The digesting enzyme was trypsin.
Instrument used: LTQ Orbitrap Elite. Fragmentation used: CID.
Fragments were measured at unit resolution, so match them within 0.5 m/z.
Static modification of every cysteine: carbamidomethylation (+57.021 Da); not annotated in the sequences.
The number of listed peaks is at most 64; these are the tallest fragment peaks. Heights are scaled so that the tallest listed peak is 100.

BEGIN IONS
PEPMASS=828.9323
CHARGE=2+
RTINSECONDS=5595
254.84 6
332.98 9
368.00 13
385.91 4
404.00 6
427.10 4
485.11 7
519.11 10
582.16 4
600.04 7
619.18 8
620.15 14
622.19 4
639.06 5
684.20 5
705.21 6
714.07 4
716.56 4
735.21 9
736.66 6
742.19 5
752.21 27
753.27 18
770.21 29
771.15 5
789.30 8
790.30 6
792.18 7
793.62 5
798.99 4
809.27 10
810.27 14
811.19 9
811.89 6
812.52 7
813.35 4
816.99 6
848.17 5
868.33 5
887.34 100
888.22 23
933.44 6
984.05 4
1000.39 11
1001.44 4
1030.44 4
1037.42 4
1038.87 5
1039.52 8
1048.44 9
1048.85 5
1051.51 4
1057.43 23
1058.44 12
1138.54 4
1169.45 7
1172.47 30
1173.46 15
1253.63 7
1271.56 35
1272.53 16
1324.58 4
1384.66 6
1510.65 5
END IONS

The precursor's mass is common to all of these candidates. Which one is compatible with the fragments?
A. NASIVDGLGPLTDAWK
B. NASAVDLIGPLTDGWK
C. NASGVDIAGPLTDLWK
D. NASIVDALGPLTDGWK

Best fit: A

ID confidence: 0.99
Marked peaks:
887.34 y8
1271.56 y12
1172.47 y11
770.21 b8
752.21 b8-H2O
1057.43 y10
888.22 y8 isotope
1272.53 y12 isotope
1173.46 y11 isotope
620.15 y5
810.27 b9-NH3
368.00 b4-H2O
1058.44 y10 isotope
1000.39 y9
809.27 b9-H2O
519.11 y4
811.19 b9-NH3 isotope
332.98 y2
1039.52 y10-H2O
600.04 b6
485.11 b5
1384.66 y13
404.00 y3
771.15 b8 isotope
1510.65 b15
1324.58 b14
1001.44 y9 isotope
1037.42 b11
1138.54 b12
582.16 b6-H2O